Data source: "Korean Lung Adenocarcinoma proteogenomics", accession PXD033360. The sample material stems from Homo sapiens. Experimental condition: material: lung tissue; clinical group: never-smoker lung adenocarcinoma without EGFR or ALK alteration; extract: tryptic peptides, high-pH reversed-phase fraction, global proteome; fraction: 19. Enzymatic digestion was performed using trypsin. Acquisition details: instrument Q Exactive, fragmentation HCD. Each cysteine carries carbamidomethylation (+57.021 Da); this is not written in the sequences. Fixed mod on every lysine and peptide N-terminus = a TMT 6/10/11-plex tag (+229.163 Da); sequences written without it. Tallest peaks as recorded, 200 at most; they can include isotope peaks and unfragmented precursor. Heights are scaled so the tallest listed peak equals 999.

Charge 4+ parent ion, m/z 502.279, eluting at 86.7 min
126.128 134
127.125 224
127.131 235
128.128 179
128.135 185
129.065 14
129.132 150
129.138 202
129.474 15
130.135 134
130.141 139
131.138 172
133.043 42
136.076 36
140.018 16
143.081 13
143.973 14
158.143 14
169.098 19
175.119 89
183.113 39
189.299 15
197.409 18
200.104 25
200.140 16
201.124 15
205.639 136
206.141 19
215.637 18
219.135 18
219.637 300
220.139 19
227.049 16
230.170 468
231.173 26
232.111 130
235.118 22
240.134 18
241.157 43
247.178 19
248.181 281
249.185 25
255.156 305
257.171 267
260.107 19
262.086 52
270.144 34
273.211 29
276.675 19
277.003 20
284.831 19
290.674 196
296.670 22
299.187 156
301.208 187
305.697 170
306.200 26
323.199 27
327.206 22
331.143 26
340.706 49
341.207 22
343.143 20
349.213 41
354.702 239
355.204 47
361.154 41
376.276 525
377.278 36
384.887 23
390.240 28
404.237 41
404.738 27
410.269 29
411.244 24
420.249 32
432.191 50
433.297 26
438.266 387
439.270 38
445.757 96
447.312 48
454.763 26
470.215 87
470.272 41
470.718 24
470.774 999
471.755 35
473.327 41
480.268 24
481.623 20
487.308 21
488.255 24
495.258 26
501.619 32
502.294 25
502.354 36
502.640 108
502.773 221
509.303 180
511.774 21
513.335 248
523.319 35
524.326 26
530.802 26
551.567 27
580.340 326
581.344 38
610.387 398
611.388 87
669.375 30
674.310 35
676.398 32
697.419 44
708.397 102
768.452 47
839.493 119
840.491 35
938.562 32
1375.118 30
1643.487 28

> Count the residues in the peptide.
A total of 15 residues.

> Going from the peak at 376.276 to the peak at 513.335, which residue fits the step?
For a gap of 137.059, the match is histidine (H), with residue mass 137.059.

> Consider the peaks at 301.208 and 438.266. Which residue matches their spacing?
The step is 137.058; histidine (H) has residue mass 137.059 and matches it.

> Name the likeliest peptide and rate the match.
AHAAQVTCVAASPHK - confident, 99%

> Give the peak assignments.
tag reporter 126.128, tag reporter 127.125, tag reporter 127.131, tag reporter 128.128, tag reporter 128.135, tag reporter 129.132, tag reporter 129.138, tag reporter 130.135, tag reporter 130.141, tag reporter 131.138, imm(C(cam)) 133.043, internal AA 143.081, internal VT-H2O 183.113, internal AQ 200.104, internal VT 201.124, b2 2+ 219.637, b2 2+ iso1 220.139, whole tag 230.170, whole tag iso1 231.173, internal CV-CO 232.111, internal PH 235.118, b3 2+ 255.156, y2 2+ 257.171, internal CV 260.107, internal TC 262.086, a1 273.211, b4 2+ 290.674, b1 301.208, y3 2+ 305.697, y3 2+ iso1 306.200, internal CVA 331.143, internal VTC-H2O 343.143, y4 2+ 349.213, b5 2+ 354.702, b5 2+ iso1 355.204, internal VTC 361.154, y1 376.276, y1 iso1 377.278, b6 2+ 404.237, b6 2+ iso1 404.738, a2 410.269, y6-H2O 2+ 411.244, y6 2+ 420.249, internal TCVA 432.191, b2 438.266, b2 iso1 439.270, b7-H2O 2+ 445.757, b7 2+ 454.763, b3 509.303, y2 513.335, b4 580.340, b4 iso1 581.344, y3 610.387, y3 iso1 611.388, prec 3+ 669.375, y4 697.419, b5 708.397, y5 768.452, y6 839.493, y6 iso1 840.491, y7 938.562